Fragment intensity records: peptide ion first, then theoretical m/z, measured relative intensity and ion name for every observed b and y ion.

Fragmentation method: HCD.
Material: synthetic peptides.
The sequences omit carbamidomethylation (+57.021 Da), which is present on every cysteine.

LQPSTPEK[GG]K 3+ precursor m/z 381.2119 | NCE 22
    <p m="147.113" h="2"/> [y1]
    <p m="242.150" h="58"/> [b2]
    <p m="308.177" h="41"/> [y4^2]
    <p m="358.701" h="3"/> [y5^2]
    <p m="389.251" h="11"/> [y2]
    <p m="426.235" h="3"/> [b4]
    <p m="450.743" h="100"/> [y7^2]
    <p m="518.293" h="7"/> [y3]
    <p m="527.282" h="3"/> [b5]
    <p m="615.346" h="50"/> [y4]
    <p m="716.394" h="11"/> [y5]
    <p m="803.426" h="13"/> [y6]

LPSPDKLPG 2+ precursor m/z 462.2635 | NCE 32
    <p m="173.092" h="100"/> [y2]
    <p m="211.144" h="17"/> [b2]
    <p m="286.176" h="7"/> [y3]
    <p m="298.176" h="7"/> [b3]
    <p m="313.679" h="24"/> [y6^2]
    <p m="405.721" h="41"/> [y8^2]
    <p m="626.351" h="39"/> [y6]
    <p m="638.351" h="32"/> [b6]
    <p m="713.383" h="20"/> [y7]
    <p m="751.435" h="9"/> [b7]
    <p m="810.436" h="7"/> [y8]

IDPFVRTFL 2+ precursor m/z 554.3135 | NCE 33
    <p m="132.102" h="6"/> [y1]
    <p m="229.118" h="16"/> [b2]
    <p m="279.170" h="2"/> [y2]
    <p m="326.171" h="1"/> [b3]
    <p m="391.732" h="1"/> [y6^2]
    <p m="440.258" h="100"/> [y7^2]
    <p m="497.771" h="2"/> [y8^2]
    <p m="536.319" h="11"/> [y4]
    <p m="635.388" h="50"/> [y5]
    <p m="782.456" h="67"/> [y6]
    <p m="879.509" h="88"/> [y7]
    <p m="994.536" h="9"/> [y8]

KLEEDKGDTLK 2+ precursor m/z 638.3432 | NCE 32
    <p m="147.113" h="67"/> [y1]
    <p m="242.186" h="29"/> [b2]
    <p m="260.197" h="17"/> [y2]
    <p m="361.245" h="38"/> [y3]
    <p m="371.229" h="15"/> [b3]
    <p m="508.748" h="15"/> [b9^2]
    <p m="517.754" h="31"/> [y9^2]
    <p m="533.293" h="21"/> [y5]
    <p m="565.290" h="10"/> [b10^2]
    <p m="574.296" h="60"/> [y10^2]
    <p m="615.298" h="29"/> [b5]
    <p m="661.388" h="40"/> [y6]
    <p m="743.393" h="12"/> [b6]
    <p m="776.415" h="25"/> [y7]
    <p m="905.457" h="35"/> [y8]
    <p m="915.442" h="35"/> [b8]
    <p m="1016.490" h="35"/> [b9]
    <p m="1034.500" h="100"/> [y9]
    <p m="1129.573" h="37"/> [b10]
    <p m="1147.584" h="73"/> [y10]

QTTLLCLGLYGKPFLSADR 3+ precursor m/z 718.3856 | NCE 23
    <p m="175.119" h="4"/> [y1]
    <p m="230.114" h="17"/> [b2]
    <p m="331.161" h="1"/> [b3]
    <p m="403.214" h="14"/> [y7^2]
    <p m="444.245" h="5"/> [b4]
    <p m="448.215" h="3"/> [y4]
    <p m="467.261" h="3"/> [y8^2]
    <p m="495.772" h="9"/> [y9^2]
    <p m="557.329" h="4"/> [b5]
    <p m="561.299" h="3"/> [y5]
    <p m="577.304" h="14"/> [y10^2]
    <p m="633.846" h="4"/> [y11^2]
    <p m="662.356" h="38"/> [y12^2]
    <p m="708.367" h="2"/> [y6]
    <p m="718.898" h="42"/> [y13^2]
    <p m="798.914" h="100"/> [y14^2]
    <p m="805.420" h="33"/> [y7]
    <p m="855.456" h="72"/> [y15^2]
    <p m="911.998" h="18"/> [y16^2]
    <p m="962.522" h="41"/> [y17^2]
    <p m="990.537" h="4"/> [y9]
    <p m="1013.046" h="14"/> [y18^2]

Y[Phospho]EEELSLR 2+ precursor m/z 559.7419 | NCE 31
    <p m="175.119" h="29"/> [y1]
    <p m="288.203" h="19"/> [y2]
    <p m="373.080" h="44"/> [b2]
    <p m="375.235" h="64"/> [y3]
    <p m="488.319" h="59"/> [y4]
    <p m="502.122" h="8"/> [b3]
    <p m="617.362" h="43"/> [y5]
    <p m="631.165" h="5"/> [b4]
    <p m="746.404" h="100"/> [y6]
    <p m="875.447" h="16"/> [y7]

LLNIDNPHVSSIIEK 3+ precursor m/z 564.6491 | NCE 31
    <p m="147.113" h="18"/> [y1]
    <p m="227.175" h="39"/> [b2]
    <p m="276.155" h="24"/> [y2]
    <p m="295.181" h="3"/> [y5^2]
    <p m="341.218" h="14"/> [b3]
    <p m="389.239" h="16"/> [y3]
    <p m="456.761" h="22"/> [y8^2]
    <p m="505.287" h="32"/> [y9^2]
    <p m="562.309" h="12"/> [y10^2]
    <p m="589.356" h="6"/> [y5]
    <p m="595.812" h="2"/> [b11^2]
    <p m="619.822" h="40"/> [y11^2]
    <p m="676.364" h="58"/> [y12^2]
    <p m="733.386" h="100"/> [y13^2]
    <p m="775.456" h="17"/> [y7]
    <p m="789.928" h="28"/> [y14^2]
    <p m="912.515" h="15"/> [y8]
    <p m="1009.568" h="47"/> [y9]
    <p m="1123.611" h="9"/> [y10]
    <p m="1190.616" h="8"/> [b11]
    <p m="1238.638" h="22"/> [y11]
    <p m="1303.700" h="3"/> [b12]

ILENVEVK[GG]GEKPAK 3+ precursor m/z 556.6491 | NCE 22
    <p m="227.175" h="17"/> [b2]
    <p m="315.203" h="1"/> [y3]
    <p m="356.218" h="2"/> [b3]
    <p m="436.253" h="1"/> [y7^2]
    <p m="485.788" h="1"/> [y8^2]
    <p m="550.309" h="4"/> [y9^2]
    <p m="599.843" h="3"/> [y10^2]
    <p m="629.362" h="2"/> [y6]
    <p m="656.865" h="14"/> [y11^2]
    <p m="721.386" h="100"/> [y12^2]
    <p m="777.928" h="38"/> [y13^2]

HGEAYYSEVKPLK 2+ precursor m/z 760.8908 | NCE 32
    <p m="147.113" h="19"/> [y1]
    <p m="195.088" h="40"/> [b2]
    <p m="260.197" h="13"/> [y2]
    <p m="324.130" h="24"/> [b3]
    <p m="357.250" h="100"/> [y3]
    <p m="395.167" h="22"/> [b4]
    <p m="485.345" h="19"/> [y4]
    <p m="558.231" h="25"/> [b5]
    <p m="584.413" h="9"/> [y5]
    <p m="599.329" h="1"/> [y10^2]
    <p m="631.296" h="13"/> [b11^2]
    <p m="687.838" h="6"/> [b12^2]
    <p m="692.361" h="3"/> [y12^2]
    <p m="713.456" h="3"/> [y6]
    <p m="721.294" h="17"/> [b6]
    <p m="800.488" h="9"/> [y7]
    <p m="808.326" h="8"/> [b7]
    <p m="937.369" h="30"/> [b8]
    <p m="963.551" h="13"/> [y8]
    <p m="1036.437" h="37"/> [b9]
    <p m="1126.614" h="9"/> [y9]
    <p m="1164.532" h="23"/> [b10]
    <p m="1197.651" h="13"/> [y10]
    <p m="1326.694" h="13"/> [y11]
    <p m="1383.715" h="23"/> [y12]

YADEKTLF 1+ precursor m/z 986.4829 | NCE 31
    <p m="235.108" h="27"/> [b2]
    <p m="350.135" h="64"/> [b3]
    <p m="479.177" h="56"/> [b4]
    <p m="508.313" h="29"/> [y4]
    <p m="607.272" h="45"/> [b5]
    <p m="637.356" h="14"/> [y5]
    <p m="708.320" h="100"/> [b6]
    <p m="821.404" h="47"/> [b7]

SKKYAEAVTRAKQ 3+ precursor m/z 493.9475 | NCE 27
    <p m="147.076" h="25"/> [y1]
    <p m="216.134" h="31"/> [b2]
    <p m="275.171" h="2"/> [y2]
    <p m="302.182" h="3"/> [y5^2]
    <p m="344.229" h="6"/> [b3]
    <p m="346.208" h="1"/> [y3]
    <p m="351.716" h="4"/> [y6^2]
    <p m="354.190" h="2"/> [b6^2]
    <p m="387.235" h="13"/> [y7^2]
    <p m="389.708" h="6"/> [b7^2]
    <p m="439.243" h="5"/> [b8^2]
    <p m="451.756" h="4"/> [y8^2]
    <p m="487.275" h="13"/> [y9^2]
    <p m="502.310" h="3"/> [y4]
    <p m="507.293" h="5"/> [b4]
    <p m="567.817" h="2"/> [b10^2]
    <p m="568.807" h="44"/> [y10^2]
    <p m="578.330" h="2"/> [b5]
    <p m="603.357" h="23"/> [y5]
    <p m="632.854" h="100"/> [y11^2]
    <p m="667.383" h="33"/> [b12^2]
    <p m="702.426" h="8"/> [y6]
    <p m="707.372" h="5"/> [b6]
    <p m="773.463" h="8"/> [y7]
    <p m="778.409" h="5"/> [b7]
    <p m="877.478" h="1"/> [b8]
    <p m="902.505" h="3"/> [y8]
    <p m="973.543" h="3"/> [y9]
    <p m="1136.606" h="1"/> [y10]

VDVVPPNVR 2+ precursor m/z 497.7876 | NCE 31
    <p m="175.119" h="2"/> [y1]
    <p m="215.103" h="15"/> [b2]
    <p m="291.672" h="20"/> [y5^2]
    <p m="314.171" h="34"/> [b3]
    <p m="413.239" h="2"/> [b4]
    <p m="485.283" h="6"/> [y4]
    <p m="582.336" h="100"/> [y5]
    <p m="681.404" h="16"/> [y6]
    <p m="780.473" h="8"/> [y7]
    <p m="895.500" h="5"/> [y8]